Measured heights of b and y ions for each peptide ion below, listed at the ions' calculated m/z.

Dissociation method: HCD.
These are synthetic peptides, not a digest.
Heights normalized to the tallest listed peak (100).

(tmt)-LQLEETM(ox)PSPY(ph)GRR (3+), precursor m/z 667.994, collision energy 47
- [175.119,38] y1
- [194.624,1] y3 2+
- [331.220,3] y2
- [343.254,45] b1
- [364.666,21] y5 2+
- [388.242,4] y3
- [408.182,5] y6 2+
- [456.708,4] y7 2+
- [471.313,100] b2
- [584.397,48] b3
- [631.271,3] y4
- [713.440,49] b4
- [728.324,17] y5
- [815.356,6] y6
- [842.482,24] b5
- [912.409,8] y7
- [943.530,6] b6

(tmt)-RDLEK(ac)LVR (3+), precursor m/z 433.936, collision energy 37
- [175.119,100] y1
- [193.639,15] b1 2+
- [194.139,7] y3 2+
- [251.153,57] b2 2+
- [274.187,43] y2
- [279.192,5] y4 2+
- [307.695,4] b3 2+
- [372.216,29] b4 2+
- [386.271,2] b1
- [387.271,75] y3
- [457.269,77] b5 2+
- [457.769,80] y7 2+
- [501.298,6] b2
- [513.811,24] b6 2+
- [557.377,56] y4
- [563.345,13] b7 2+
- [614.382,1] b3
- [686.420,18] y5
- [743.425,26] b4
- [799.504,14] y6
- [913.530,6] b5
- [914.531,13] y7
- [1026.615,2] b6

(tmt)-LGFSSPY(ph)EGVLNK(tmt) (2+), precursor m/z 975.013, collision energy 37
- [343.254,73] b1
- [376.276,100] y1
- [400.276,60] b2
- [490.319,79] y2
- [547.344,70] b3
- [603.403,69] y3
- [614.812,5] y8 2+
- [634.376,70] b4
- [702.471,13] y4
- [721.408,74] b5
- [759.493,43] y5
- [888.535,16] y6
- [1190.533,10] b8
- [1228.618,38] y8
- [1247.555,9] b9
- [1315.650,8] y9
- [1346.623,10] b10
- [1402.682,7] y10
- [1459.707,5] b11
- [1573.750,4] b12
- [1606.772,6] y12

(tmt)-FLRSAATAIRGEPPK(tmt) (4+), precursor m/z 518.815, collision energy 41
- [237.168,8] y2 2+
- [285.694,22] y3 2+
- [323.716,25] b3 2+
- [367.232,2] b4 2+
- [376.276,100] y1
- [377.239,15] b1
- [439.605,14] b10 3+
- [458.612,5] b11 3+
- [473.328,80] y2
- [488.793,17] b7 2+
- [490.323,19] b2
- [501.626,51] b12 3+
- [513.319,8] y7 2+
- [524.311,44] b8 2+
- [528.312,3] y13 3+
- [533.977,10] b13 3+
- [548.837,11] y8 2+
- [566.007,7] y14 3+
- [566.328,12] b14 3+
- [570.381,69] y3
- [580.853,18] b9 2+
- [599.361,26] y9 2+
- [634.880,22] y10 2+
- [658.904,8] b10 2+
- [670.398,14] y11 2+
- [687.414,4] b11 2+
- [713.914,22] y12 2+
- [751.936,12] b12 2+
- [756.445,7] y5
- [848.507,5] y14 2+
- [1047.615,3] b8

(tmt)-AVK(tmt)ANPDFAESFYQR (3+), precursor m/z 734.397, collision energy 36
- [175.119,31] y1
- [301.207,19] b1
- [303.178,4] y2
- [379.270,17] b3 2+
- [400.276,13] b2
- [414.789,17] b4 2+
- [466.241,5] y3
- [471.810,77] b5 2+
- [520.337,8] b6 2+
- [577.850,100] b7 2+
- [613.309,5] y4
- [630.288,2] y10 2+
- [651.385,24] b8 2+
- [686.903,21] b9 2+
- [700.341,27] y5
- [751.424,24] b10 2+
- [757.534,5] b3
- [794.940,21] b11 2+
- [828.571,3] b4
- [829.384,12] y6
- [868.475,6] b12 2+
- [900.421,17] y7
- [901.457,12] y13 2+
- [942.614,11] b5
- [950.006,3] b13 2+
- [950.991,9] y14 2+
- [1014.036,12] b14 2+
- [1047.489,51] y8
- [1154.693,2] b7
- [1162.516,9] y9
- [1259.569,36] y10
- [1373.612,8] y11
- [1444.649,8] y12

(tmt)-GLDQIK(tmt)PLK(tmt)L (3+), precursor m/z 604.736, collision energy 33
- [287.192,6] b1
- [350.252,2] y4 2+
- [400.276,7] b2
- [489.360,8] y2
- [515.303,79] b3
- [528.881,25] y5 2+
- [557.355,100] b6 2+
- [585.423,7] y6 2+
- [602.444,1] y3
- [643.361,5] b4
- [649.452,55] y7 2+
- [662.424,4] b8 2+
- [699.497,26] y4
- [706.966,4] y8 2+
- [756.445,3] b5
- [763.508,4] y9 2+
- [1056.755,1] y5

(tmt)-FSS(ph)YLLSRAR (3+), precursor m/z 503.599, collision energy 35
- [175.119,88] y1
- [201.632,10] y3 2+
- [245.148,33] y4 2+
- [246.156,31] y2
- [301.690,62] y5 2+
- [358.232,38] y6 2+
- [377.239,34] b1
- [402.257,7] y3
- [439.764,100] y7 2+
- [464.271,16] b2
- [489.289,62] y4
- [602.373,44] y5

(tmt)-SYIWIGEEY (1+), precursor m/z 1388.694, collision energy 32
- [317.202,13] b1
- [480.266,57] b2
- [593.350,100] b3
- [610.272,1] y5
- [779.429,91] b4
- [892.513,36] b5
- [949.534,15] b6
- [1078.577,16] b7
- [1207.620,9] b8

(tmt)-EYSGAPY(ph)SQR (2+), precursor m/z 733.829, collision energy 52
- [175.119,95] y1
- [303.178,18] y2
- [359.213,100] b1
- [390.210,12] y3
- [522.276,34] b2
- [609.308,40] b3
- [666.330,85] b4
- [730.292,7] y5
- [737.367,36] b5
- [801.329,4] y6
- [858.351,3] y7
- [945.383,3] y8